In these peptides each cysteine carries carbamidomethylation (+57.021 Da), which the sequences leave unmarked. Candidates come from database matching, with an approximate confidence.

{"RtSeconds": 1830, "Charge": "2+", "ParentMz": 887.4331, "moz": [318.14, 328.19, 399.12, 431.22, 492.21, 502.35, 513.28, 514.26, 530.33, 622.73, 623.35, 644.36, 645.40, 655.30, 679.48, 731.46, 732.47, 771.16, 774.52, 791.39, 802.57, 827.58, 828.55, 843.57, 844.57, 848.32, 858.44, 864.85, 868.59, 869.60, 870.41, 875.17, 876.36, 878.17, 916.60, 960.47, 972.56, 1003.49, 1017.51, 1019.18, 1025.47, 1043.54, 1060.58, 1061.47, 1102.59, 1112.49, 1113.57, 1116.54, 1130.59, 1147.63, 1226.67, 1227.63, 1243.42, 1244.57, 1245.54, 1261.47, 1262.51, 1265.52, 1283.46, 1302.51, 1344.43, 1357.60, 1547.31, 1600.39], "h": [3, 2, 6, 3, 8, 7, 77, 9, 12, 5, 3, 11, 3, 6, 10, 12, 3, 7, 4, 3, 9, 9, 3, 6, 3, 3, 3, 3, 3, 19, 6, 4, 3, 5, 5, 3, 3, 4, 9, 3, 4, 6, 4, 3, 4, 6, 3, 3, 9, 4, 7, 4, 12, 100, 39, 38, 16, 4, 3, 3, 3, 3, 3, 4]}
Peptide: VAMDLPSGSNASMPLQR
Est. probability: 0.99
Modifications: none | Molecular formula: C73H124N22O25S2 | Backbone bonds with an ion: 10 of 16 | Protein's organism: Rattus norvegicus | Stretches of unproven order: V1-D4, P14-R17
Fragment annotation: 513.28 [y4], 514.26 [y4 isotope], 530.33 [b5], 644.36 [y5], 645.40 [y5 isotope], 679.48 [y13++], 731.46 [y6], 732.47 [y6 isotope], 802.57 [y7 or y15++], 858.44 [b9], 916.60 [y8], 972.56 [b10], 1003.49 [y9], 1025.47 [b11-H2O], 1060.58 [y10], 1061.47 [y10 isotope], 1102.59 [a12], 1112.49 [b12-H2O], 1130.59 [b12], 1147.63 [y11], 1226.67 [y12-H2O], 1243.42 [b13-H2O], 1244.57 [y12], 1245.54 [y12 isotope], 1261.47 [b13], 1262.51 [b13 isotope], 1357.60 [y13]

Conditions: Organism(s): Rattus norvegicus. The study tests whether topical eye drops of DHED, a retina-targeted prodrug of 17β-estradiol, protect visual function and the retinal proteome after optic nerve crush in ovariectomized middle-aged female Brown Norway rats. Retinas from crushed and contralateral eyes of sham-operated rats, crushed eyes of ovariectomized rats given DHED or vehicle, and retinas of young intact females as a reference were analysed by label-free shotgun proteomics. Sample conditions: strain: Brown Norway; material: retina. The proteins underwent trypsin digestion. Instrument used: LTQ Orbitrap Velos. MS2 resolution: low (0.5 m/z tolerance).